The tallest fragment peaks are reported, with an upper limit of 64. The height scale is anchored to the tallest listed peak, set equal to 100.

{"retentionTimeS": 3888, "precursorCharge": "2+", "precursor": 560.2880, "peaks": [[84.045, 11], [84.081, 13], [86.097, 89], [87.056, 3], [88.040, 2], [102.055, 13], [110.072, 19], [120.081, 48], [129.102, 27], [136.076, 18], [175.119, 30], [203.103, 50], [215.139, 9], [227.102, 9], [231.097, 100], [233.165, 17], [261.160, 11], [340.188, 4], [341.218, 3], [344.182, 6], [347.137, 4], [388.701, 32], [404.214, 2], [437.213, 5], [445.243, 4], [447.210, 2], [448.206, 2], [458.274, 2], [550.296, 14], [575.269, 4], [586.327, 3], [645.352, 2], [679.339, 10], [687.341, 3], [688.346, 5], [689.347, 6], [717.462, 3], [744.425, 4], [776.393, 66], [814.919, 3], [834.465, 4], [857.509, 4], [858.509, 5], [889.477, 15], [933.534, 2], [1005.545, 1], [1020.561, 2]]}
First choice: TELPELFDR (99%)
Modified residues: none; Formula: C50H78N12O17; Calculated monoisotopic mass: 1118.5608 Da; Precursor error: +0.6 ppm; Backbone bonds with an ion: 6 of 8; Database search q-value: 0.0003; Taxon: Mus musculus; Neutral mass: 1118.561 Da
Peaks accounted for: 175.119 (y1); 437.213 (y3); 550.296 (y4); 679.339 (y5); 776.393 (y6); 388.701 (y6²⁺); 889.477 (y7); 445.243 (y7²⁺); 231.097 (b2); 344.182 (b3); 203.103 (a2); 227.102 (internal PE); 340.188 (internal ELP); 84.045 (imm. E-H2O); 86.097 (imm. L/I); 88.040 (imm. D); 102.055 (imm. E); 120.081 (imm. F)
Likely also present: LFLVQLQEK [z=2] - 261.160 (b2); 404.214 (y3); 645.352 (y5); 744.425 (y6); 857.509 (y7)

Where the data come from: Origin (species): Mus musculus. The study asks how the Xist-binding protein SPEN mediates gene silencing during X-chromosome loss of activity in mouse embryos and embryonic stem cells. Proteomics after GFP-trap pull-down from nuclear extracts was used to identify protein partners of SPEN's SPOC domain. Sample details: material: nuclear extract; extract: GFP-trap immunoprecipitate. The proteins had been digested by trypsin. The peptide ions were fragmented by HCD; the mass spectrometer was Q Exactive HF-X.